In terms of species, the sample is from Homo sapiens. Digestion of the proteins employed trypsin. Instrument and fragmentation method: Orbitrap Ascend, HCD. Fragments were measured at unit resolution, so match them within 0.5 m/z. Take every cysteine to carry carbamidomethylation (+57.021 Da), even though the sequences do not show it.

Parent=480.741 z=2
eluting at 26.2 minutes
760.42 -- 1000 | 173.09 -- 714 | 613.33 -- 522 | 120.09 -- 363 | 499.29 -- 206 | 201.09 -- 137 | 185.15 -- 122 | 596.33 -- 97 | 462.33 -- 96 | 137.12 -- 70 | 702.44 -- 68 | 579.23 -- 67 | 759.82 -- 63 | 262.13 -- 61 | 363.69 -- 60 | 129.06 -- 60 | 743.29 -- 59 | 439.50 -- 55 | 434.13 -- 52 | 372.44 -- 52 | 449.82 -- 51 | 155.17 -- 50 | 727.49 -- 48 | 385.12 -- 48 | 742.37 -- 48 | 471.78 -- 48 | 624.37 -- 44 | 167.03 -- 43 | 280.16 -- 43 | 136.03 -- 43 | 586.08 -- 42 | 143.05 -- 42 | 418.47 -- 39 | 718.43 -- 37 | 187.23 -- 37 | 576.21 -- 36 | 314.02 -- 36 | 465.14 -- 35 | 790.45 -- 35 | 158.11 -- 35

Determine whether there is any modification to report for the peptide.
Yes, as follows: a heavy SILAC label on R8.

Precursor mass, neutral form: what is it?
Mass (neutral) 959.467 Da, computed as (m/z − 1.00728) × 2.

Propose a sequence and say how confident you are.
1) SLFNNAER[Label:13C(6)15N(4)]: very high, 99%

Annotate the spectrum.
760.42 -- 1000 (y6) | 173.09 -- 714 (a2) | 613.33 -- 522 (y5) | 120.09 -- 363 (F immonium) | 499.29 -- 206 (y4) | 201.09 -- 137 (b2) | 185.15 -- 122 (y1) | 596.33 -- 97 (y5-NH3) | 462.33 -- 96 (b4) | 137.12 -- 70 (none) | 702.44 -- 68 (none) | 579.23 -- 67 (none) | 759.82 -- 63 (none) | 262.13 -- 61 (none) | 363.69 -- 60 (none) | 129.06 -- 60 (none) | 743.29 -- 59 (y6-NH3) | 439.50 -- 55 (none) | 434.13 -- 52 (none) | 372.44 -- 52 (none) | 449.82 -- 51 (none) | 155.17 -- 50 (none) | 727.49 -- 48 (none) | 385.12 -- 48 (y3) | 742.37 -- 48 (y6-H2O) | 471.78 -- 48 (p-H2O^2) | 624.37 -- 44 (none) | 167.03 -- 43 (none) | 280.16 -- 43 (none) | 136.03 -- 43 (none) | 586.08 -- 42 (none) | 143.05 -- 42 (none) | 418.47 -- 39 (none) | 718.43 -- 37 (none) | 187.23 -- 37 (none) | 576.21 -- 36 (b5) | 314.02 -- 36 (none) | 465.14 -- 35 (none) | 790.45 -- 35 (none) | 158.11 -- 35 (none)

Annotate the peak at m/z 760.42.
Ion: y6. m/z: 760.42. Corresponds to the last 6 residues (FNNAER), charge 1+.

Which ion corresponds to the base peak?
The m/z 760.42 peak is y6, meaning the last 6 residues (FNNAER), charge 1+.